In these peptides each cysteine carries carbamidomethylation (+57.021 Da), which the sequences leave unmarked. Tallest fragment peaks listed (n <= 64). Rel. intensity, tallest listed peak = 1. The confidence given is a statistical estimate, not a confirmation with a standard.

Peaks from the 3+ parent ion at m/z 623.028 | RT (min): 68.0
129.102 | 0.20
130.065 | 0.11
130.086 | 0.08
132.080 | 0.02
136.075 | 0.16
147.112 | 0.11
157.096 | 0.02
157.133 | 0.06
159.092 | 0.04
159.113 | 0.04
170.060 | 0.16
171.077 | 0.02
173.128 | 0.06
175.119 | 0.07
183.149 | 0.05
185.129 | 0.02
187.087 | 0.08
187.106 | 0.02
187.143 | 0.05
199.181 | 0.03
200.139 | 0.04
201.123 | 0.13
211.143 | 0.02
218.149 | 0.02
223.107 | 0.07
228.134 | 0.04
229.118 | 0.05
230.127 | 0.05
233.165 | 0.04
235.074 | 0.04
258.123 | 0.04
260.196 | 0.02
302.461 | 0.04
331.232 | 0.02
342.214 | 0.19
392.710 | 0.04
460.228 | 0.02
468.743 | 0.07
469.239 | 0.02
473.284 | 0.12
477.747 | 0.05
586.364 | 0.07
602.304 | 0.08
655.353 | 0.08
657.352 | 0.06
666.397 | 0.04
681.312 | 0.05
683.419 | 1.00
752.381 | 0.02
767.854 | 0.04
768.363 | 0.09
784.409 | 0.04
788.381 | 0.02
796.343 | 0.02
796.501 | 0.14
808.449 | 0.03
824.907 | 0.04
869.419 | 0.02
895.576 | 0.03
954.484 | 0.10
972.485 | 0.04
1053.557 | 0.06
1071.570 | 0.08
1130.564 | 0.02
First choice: AIKDNIETSVIPLGQLR
How sure: secure, 99%
Modifications: none | Calculated mass: 1866.0575 Da | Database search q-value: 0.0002 | Residues the ladder does not order: A1-I2, K3-E7, T8-S9, G14-L16
Annotated peaks:
157.133,a2
159.113,internal-SV-CO
175.119,y1
183.149,internal-IP-CO
185.129,b2
187.106,internal-SV
200.139,internal-NI-CO
211.143,internal-IP
228.134,internal-NI
342.214,y6 2+
392.710,b7 2+
473.284,y4
477.747,b9-H2O 2+
586.364,y5
666.397,y6-NH3
683.419,y6
784.409,b7
796.501,y7
895.576,y8
954.484,b9-H2O
972.485,b9
1053.557,b10-H2O
1071.570,b10

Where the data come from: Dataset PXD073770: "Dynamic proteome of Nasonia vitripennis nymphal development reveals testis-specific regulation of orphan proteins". Sample: Nasonia vitripennis. Cleaved with trypsin. Data were collected on Q Exactive HF.